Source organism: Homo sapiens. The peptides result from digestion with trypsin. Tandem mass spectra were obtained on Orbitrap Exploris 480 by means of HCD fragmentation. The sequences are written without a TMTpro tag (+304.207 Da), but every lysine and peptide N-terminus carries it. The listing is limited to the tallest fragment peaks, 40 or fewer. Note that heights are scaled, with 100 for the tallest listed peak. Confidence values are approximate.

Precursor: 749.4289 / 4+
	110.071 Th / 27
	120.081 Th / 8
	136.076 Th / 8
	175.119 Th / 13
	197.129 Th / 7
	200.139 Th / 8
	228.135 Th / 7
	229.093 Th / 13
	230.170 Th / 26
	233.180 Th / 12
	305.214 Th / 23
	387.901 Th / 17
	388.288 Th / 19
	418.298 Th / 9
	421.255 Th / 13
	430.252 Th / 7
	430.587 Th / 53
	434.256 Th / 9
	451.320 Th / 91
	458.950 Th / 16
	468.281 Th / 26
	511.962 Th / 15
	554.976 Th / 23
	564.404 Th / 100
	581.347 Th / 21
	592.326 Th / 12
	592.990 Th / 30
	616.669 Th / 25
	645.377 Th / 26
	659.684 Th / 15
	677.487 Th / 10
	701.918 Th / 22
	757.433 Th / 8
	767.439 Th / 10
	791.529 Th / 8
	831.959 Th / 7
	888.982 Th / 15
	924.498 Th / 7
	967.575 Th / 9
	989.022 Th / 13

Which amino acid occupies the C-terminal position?
K = lysine.

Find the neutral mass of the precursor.
Subtract 1.00728 from the m/z and multiply the result by 4: 2993.686 Da.

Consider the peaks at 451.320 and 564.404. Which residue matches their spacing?
Delta = 113.084; match: leucine or isoleucine (L/I) (residue mass 113.084).

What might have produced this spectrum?
EASHKQIMENAEINNIIK
ID confidence: 99%
Could also be: none found

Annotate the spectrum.
  110.071 Imm-H
  200.139 int IN-28
  228.135 int IN
  229.093 int NN
  305.214 tag ion
  387.901 b5(3+)
  430.587 b6(3+)
  434.256 b1
  451.320 y1
  468.281 b7(3+)
  511.962 b8(3+)
  554.976 b9(3+)
  564.404 y2
  581.347 b5(2+)
  592.326 b3
  592.990 b10(3+)
  616.669 b11(3+)
  645.377 b6(2+)
  659.684 b12(3+)
  677.487 y3
  701.918 b7(2+)
  767.439 b8(2+)
  791.529 y4
  831.959 b9(2+)
  888.982 b10(2+)
  924.498 b11(2+)
  989.022 b12(2+)

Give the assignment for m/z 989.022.
That peak, m/z 989.022, is b12(2+): the first 12 residues (EASHKQIMENAE), charge 2+.

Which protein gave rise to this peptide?
DNA topoisomerase 2-alpha (TOP2A, P11388), residues 495 to 512 (shared; other genes: 1).